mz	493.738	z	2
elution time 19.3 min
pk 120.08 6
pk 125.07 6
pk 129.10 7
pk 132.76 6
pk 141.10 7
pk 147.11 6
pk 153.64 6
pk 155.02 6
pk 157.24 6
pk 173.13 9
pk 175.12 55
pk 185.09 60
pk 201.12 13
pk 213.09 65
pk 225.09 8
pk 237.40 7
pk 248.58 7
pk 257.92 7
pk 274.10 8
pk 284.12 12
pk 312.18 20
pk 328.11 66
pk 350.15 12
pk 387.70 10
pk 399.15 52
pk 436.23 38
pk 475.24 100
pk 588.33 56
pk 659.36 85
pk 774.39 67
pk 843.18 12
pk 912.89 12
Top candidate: DPDAIYHR
Reliability: very high
Modifications: none
Elemental formula: C43H63N13O14
Intensity explained: 82%
Cleavages seen: 7 of 7
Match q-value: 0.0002
Protein's organism: Candidatus Thiodictyon
Measured neutral mass: 985.461 Da
Order not shown by the fragments: none
Peaks accounted for:
175.12 → y1
185.09 → a2
213.09 → b2
284.12 → internal PDA
312.18 → y2
328.11 → b3
387.70 → y6(2+)
399.15 → b4
436.23 → y7(2+)
475.24 → y3
588.33 → y4
659.36 → y5
774.39 → y6

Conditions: Sample origin: Candidatus Thiodictyon syntrophicum str. Cad16. Experimental condition: strain: Cad16T; genome: GCA_002813775.1; material: cells from in situ dialysis bag culture; medium: autotrophic Pfennig's medium II; setting: Lake Cadagno chemocline, in situ. Proteins were subjected to digestion with trypsin. Spectra were acquired by HCD fragmentation; the instrument was Q Exactive.